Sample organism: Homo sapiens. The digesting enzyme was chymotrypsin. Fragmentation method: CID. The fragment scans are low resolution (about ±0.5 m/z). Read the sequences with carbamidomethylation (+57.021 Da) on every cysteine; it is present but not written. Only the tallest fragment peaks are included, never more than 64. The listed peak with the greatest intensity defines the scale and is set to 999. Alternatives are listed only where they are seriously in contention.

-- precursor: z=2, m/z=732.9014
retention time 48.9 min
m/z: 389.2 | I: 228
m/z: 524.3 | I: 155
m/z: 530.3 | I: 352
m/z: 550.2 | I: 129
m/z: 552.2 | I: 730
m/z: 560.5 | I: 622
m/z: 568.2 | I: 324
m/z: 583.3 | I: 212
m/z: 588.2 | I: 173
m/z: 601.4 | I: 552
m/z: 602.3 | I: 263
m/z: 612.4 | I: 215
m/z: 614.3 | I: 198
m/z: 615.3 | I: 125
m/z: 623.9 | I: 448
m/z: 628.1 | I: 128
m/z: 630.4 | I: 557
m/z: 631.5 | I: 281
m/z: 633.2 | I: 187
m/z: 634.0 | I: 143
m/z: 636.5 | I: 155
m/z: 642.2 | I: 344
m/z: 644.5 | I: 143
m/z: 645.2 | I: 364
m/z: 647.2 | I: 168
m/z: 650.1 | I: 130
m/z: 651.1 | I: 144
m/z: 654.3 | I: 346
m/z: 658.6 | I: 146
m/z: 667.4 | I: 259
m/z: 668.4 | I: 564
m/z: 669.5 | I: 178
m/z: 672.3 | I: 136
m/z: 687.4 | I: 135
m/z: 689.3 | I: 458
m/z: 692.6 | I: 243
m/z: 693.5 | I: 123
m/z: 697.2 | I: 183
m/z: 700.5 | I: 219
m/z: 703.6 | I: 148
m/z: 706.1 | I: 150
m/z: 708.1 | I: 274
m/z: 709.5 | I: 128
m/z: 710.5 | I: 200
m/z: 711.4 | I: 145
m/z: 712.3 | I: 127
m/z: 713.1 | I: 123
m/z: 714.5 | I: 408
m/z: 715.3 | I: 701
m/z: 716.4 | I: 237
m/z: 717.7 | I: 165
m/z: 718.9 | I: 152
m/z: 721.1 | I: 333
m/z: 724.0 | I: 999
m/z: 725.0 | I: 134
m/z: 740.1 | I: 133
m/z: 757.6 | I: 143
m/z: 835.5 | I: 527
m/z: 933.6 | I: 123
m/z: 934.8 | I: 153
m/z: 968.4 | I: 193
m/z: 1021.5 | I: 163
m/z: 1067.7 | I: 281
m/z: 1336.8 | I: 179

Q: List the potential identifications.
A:
1. KSVESVPKLVSEY (confidence 99%)

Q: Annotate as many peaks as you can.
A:
- 835.5: y7+
- 1021.5: y9+ +SV
- 1336.8: y12+ +SVE
- 630.4: b6+
- 968.4: b9+ +PKL
- 1067.7: b10+ +V
- 612.4: b6-H2O+
- 709.5: b7-H2O+
- 724.0: parent-H2O++
- 631.5: b6+ M+1

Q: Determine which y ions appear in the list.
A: y7, y9 and y12.